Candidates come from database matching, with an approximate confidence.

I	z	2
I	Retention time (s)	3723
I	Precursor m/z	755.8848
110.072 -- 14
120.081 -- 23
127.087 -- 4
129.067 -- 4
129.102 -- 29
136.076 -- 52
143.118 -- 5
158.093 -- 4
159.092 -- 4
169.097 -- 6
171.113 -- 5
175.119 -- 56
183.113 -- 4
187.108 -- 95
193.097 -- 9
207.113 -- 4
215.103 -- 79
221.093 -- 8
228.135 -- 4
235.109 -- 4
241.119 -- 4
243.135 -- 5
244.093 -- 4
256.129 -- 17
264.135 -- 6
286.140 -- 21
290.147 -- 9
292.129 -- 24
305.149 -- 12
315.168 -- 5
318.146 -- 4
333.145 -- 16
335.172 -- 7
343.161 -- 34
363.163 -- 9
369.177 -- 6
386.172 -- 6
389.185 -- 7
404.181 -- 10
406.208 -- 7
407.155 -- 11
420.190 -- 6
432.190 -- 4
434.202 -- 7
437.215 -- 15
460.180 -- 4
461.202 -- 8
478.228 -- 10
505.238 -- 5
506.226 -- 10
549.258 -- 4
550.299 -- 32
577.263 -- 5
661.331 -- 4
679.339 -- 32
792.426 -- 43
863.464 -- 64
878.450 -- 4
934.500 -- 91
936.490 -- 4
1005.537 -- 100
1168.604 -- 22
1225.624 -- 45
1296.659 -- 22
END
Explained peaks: 175.119 y1; 290.147 y2; 437.215 y3; 550.299 y4; 679.339 y5; 792.426 y6; 863.464 y7; 934.500 y8; 1005.537 y9; 1168.604 y10; 1225.624 y11; 1296.659 y12; 215.103 b2; 286.140 b3; 343.161 b4; 506.226 b5; 577.263 b6; 158.093 y1-NH3; 420.190 y3-NH3; 661.331 y5-H2O; 187.108 a2; 315.168 a4; 478.228 a5; 129.067 int AG; 143.118 int VA-CO; 171.113 int VA; 193.097 int GY-CO; 207.113 int YA-CO; 221.093 int GY; 228.135 int VAG; 235.109 int YA; 243.135 int LE; 292.129 int AGY; 120.081 Imm-F; 136.076 Imm-Y
Peptide call: DVAGYAAALELFDR
Match confidence: high, 99%
Mods: none | Calculated mass: 1509.7464 Da | Precursor mass error: +5.7 ppm | Cleavages seen: 12 of 13 | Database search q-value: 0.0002

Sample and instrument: Protease used: trypsin. Precursors were fragmented using HCD; instrument: Q Exactive.